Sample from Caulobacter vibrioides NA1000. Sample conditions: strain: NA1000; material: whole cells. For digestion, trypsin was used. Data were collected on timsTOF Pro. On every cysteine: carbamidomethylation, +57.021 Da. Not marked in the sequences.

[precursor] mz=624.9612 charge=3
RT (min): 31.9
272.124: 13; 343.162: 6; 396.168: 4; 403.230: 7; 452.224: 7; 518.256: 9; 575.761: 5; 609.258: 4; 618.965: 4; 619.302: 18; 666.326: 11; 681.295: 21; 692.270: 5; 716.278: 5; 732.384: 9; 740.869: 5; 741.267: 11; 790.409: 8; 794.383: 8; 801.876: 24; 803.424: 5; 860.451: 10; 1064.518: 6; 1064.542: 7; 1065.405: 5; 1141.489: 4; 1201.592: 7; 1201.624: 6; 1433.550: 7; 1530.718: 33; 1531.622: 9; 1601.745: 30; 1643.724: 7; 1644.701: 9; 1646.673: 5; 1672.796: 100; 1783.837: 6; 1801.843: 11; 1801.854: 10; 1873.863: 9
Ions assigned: 403.230: y3 +VER, 518.256: y4 +D, 619.302: y5 +T, 732.384: y6 +L, 803.424: y7 +A, 860.451: y8 +G, 1064.542: y10 +GF, 1201.592: y11 +H, 1530.718: y14 +AEE, 1601.745: y15 +A, 1672.796: y16 +A, 1801.843: y17 +E, 272.124: b3 +AEA, 343.162: b4 +A, 1141.489: b12, 1783.837: y17-H2O, 396.168: b8-H2O^2, 618.965: precursor-H2O^3
Rank 1: AEAAAEEHGFGALTDVER (99%)
Modifications: none; Formula: C79H121N23O30; Precursor error: -1.7 ppm; Explained intensity: 60%; Backbone bonds with an ion: 12 of 17; Measured neutral mass: 1871.862 Da